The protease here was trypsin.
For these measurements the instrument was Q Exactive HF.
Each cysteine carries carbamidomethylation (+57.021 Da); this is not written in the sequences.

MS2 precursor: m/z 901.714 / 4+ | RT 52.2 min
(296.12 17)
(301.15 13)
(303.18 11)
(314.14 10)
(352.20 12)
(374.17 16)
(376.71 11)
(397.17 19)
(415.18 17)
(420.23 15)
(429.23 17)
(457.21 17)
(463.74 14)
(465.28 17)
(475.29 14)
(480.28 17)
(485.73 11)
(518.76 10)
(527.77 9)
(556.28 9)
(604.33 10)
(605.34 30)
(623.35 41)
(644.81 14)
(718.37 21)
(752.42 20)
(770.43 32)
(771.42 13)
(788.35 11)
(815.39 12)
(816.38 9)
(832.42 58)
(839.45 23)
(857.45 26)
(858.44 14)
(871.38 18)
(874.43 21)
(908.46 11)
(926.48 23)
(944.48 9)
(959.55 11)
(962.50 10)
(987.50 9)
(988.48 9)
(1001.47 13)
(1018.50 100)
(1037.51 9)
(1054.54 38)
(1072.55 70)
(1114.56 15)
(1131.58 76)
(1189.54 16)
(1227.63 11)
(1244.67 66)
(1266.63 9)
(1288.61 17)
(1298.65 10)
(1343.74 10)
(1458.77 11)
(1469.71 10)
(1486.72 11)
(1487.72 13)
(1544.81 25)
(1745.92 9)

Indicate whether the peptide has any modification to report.
No.

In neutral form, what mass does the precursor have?
The calculation (m/z − 1.00728) × 4 returns 3602.827 Da.

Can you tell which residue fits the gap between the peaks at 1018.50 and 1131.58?
A residue mass of 113.08, that of leucine or isoleucine (L/I), matches the observed gap of 113.08.

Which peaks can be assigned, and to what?
475.29 y4, 604.33 y5, 718.37 y6, 832.42 y7, 1018.50 y8, 1131.58 y9, 1244.67 y10, 1343.74 y11, 1544.81 y13, 1266.63 y22++, 352.20 b3, 465.28 b4, 623.35 b6, 770.43 b7, 857.45 b8, 429.23 b8++, 944.48 b9, 1072.55 b10, 1298.65 b12, 1486.72 b14, 815.39 y7-NH3, 1001.47 y8-NH3, 1114.56 y9-NH3, 1227.63 y10-NH3, 605.34 b6-H2O, 303.18 b6-H2O++, 376.71 b7-H2O++, 839.45 b8-H2O, 420.23 b8-H2O++, 926.48 b9-H2O, 463.74 b9-H2O++, 1054.54 b10-H2O, 527.77 b10-H2O++, 1469.71 b14-NH3, 296.12 PES-H2O internal, 301.15 VSN internal, 314.14 PES internal, 374.17 PEF internal, 415.18 PEST internal, 1487.72 b14 M+1

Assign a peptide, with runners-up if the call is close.
HTIIGTFSSQPESTPEFTVSNVIIWNNENTLK (very strong)

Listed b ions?
b3, b4, b6, b7, b8, b9, b10, b12 and b14.

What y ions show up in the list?
y4, y5, y6, y7, y8, y9, y10, y11, y13 and y22.

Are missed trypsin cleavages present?
No, none.